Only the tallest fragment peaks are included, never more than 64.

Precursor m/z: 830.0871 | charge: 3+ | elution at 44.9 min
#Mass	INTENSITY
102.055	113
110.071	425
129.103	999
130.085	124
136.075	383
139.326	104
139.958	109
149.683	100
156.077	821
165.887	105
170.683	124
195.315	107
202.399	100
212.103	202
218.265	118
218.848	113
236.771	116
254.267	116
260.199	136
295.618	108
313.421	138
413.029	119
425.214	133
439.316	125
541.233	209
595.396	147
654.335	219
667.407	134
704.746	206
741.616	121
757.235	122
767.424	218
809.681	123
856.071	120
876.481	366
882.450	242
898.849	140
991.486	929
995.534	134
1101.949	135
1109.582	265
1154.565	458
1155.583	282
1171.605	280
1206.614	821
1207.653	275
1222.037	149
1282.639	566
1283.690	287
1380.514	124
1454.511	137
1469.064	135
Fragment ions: {"y1": 156.077, "y4": 541.233, "y8": 995.534, "y10": 1206.614, "b8": 991.486, "b9": 1154.565, "b10": 1282.639, "y19-H2O^2": 1171.605, "int PN": 212.103, "imm. E": 102.055, "imm. H": 110.071, "imm. Y": 136.075}
Suggested sequence: QYERSIVDYKPNLDLLEQQH
Confidence: 90%
Molecular formula: C110H170N30O36; Calculated monoisotopic mass: 2487.2394 Da; Intensity explained: 43%; Cleavages seen: 6 of 19; Protein: Alpha-actinin-4 (ACTN4, O43707)

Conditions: The sample was sourced from Homo sapiens. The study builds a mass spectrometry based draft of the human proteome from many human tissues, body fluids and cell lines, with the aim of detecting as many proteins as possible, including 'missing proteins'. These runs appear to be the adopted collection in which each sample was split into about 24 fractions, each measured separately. Note that fragmentation was by HCD.